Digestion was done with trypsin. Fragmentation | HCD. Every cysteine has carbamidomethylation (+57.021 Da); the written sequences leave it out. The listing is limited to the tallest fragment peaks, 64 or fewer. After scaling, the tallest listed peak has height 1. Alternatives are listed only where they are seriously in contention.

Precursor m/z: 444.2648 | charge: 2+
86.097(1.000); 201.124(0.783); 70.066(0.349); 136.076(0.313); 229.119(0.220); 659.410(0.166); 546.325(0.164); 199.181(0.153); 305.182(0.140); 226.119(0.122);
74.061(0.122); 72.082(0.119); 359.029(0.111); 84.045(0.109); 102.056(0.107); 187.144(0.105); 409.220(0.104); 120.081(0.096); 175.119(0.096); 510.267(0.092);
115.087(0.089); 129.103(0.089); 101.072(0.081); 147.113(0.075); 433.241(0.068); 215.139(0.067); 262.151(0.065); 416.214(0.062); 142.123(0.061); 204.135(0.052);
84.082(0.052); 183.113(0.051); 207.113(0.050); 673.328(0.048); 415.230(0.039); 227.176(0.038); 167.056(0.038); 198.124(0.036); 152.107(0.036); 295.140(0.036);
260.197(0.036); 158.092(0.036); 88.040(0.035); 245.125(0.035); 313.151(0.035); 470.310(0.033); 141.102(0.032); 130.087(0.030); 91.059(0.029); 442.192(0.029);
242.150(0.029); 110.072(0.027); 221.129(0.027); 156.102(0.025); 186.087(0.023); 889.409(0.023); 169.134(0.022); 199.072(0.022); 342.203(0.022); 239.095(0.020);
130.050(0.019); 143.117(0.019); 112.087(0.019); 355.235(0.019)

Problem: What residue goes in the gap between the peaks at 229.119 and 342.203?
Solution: gap=113.084; residue=leucine or isoleucine (L/I); residue mass=113.084

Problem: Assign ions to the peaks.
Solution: y_1 at 147.113; y_2 at 204.135; y_3 at 305.182; y_4 at 433.241; y_5 at 546.325; y_6 at 659.410; b_2 at 229.119; b_3 at 342.203; y_1-H2O at 129.103; y_1-NH3 at 130.087; y_4-H2O at 415.230; y_4-NH3 at 416.214; a_1 at 88.040; a_2 at 201.124; int(LL-CO) at 199.181; int(LL) at 227.176; int(LQ) at 242.150; int(LLQ) at 355.235; immonium T at 74.061; immonium Q-NH3 at 84.045; immonium K-NH3 at 84.082; immonium L/I at 86.097; immonium Q at 101.072

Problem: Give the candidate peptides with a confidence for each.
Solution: DLLLQTGK
Probability: 99%
Likely co-fragmented peptide: LTPQSEYTFSR [z=3] - y_1 at 175.119; b_2 at 215.139; y_2 at 262.151; y_3 at 409.220; y_4 at 510.267; y_5 at 673.328; y_7 at 889.409